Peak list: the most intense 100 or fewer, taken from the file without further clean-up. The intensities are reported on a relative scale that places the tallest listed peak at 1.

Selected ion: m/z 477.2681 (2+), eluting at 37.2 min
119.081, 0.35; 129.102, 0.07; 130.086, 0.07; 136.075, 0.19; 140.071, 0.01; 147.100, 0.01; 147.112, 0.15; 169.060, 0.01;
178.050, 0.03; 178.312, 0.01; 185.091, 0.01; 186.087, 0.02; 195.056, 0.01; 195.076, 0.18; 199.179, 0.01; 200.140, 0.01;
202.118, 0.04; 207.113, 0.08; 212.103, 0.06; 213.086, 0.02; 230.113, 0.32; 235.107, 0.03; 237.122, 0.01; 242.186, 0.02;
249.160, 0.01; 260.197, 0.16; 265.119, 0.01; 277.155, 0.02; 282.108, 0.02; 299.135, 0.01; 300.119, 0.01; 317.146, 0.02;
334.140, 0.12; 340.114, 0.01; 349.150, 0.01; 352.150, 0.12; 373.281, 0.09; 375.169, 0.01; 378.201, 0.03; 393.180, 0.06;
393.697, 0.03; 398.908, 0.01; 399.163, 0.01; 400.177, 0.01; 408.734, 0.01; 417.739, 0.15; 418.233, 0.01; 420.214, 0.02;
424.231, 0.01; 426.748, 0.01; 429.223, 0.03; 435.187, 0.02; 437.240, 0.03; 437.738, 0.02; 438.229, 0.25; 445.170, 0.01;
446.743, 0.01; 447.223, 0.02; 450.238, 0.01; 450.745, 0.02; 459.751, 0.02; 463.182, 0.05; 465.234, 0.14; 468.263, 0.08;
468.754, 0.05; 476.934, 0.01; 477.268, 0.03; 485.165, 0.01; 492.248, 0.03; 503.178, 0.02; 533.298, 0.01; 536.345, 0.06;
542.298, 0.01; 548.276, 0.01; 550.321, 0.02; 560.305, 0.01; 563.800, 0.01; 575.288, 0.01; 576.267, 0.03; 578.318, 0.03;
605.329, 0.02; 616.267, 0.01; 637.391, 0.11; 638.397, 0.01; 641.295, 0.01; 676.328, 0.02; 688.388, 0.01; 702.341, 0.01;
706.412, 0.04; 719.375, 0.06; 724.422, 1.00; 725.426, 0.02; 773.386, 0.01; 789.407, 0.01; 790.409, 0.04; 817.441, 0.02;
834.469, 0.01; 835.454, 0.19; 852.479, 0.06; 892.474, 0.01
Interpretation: TQSTYLLK (0.99)
Error: -1.4 ppm
Intensity explained: 66%
Cleavages seen: 7 of 7
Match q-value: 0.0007
Peak assignments: 129.102: y1-H2O, 130.086: y1-NH3, 136.075: imm. Y, 147.112: y1, 202.118: a2, 212.103: b2-H2O, 213.086: b2-NH3, 230.113: b2, 237.122: int. TY-CO, 242.186: y2-H2O, 249.160: int. YL-CO, 260.197: y2, 265.119: int. TY, 277.155: int. YL, 299.135: b3-H2O, 300.119: b3-NH3, 317.146: b3, 334.140: int. STY-H2O, 352.150: int. STY, 373.281: y3, 378.201: int. TYL, 417.739: y7-H2O^2, 418.233: y7-NH3^2, 426.748: y7^2, 465.234: int. STYL, 468.263: prec-H2O^2, 468.754: prec-NH3^2, 477.268: prec^2, 536.345: y4, 637.391: y5, 638.397: y5 M+1, 676.328: b6-H2O, 706.412: y6-H2O, 724.422: y6, 725.426: y6 M+1, 789.407: b7-H2O, 834.469: y7-H2O, 835.454: y7-NH3, 852.479: y7

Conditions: Organisms in this study: Yarrowia lipolytica and Rhodotorula toruloides. Experimental condition: strain: IFO0880; material: cells; method: label-free data-dependent acquisition, Orbitrap Fusion Lumos. The digesting enzyme was trypsin. MS2 fragmentation method: HCD.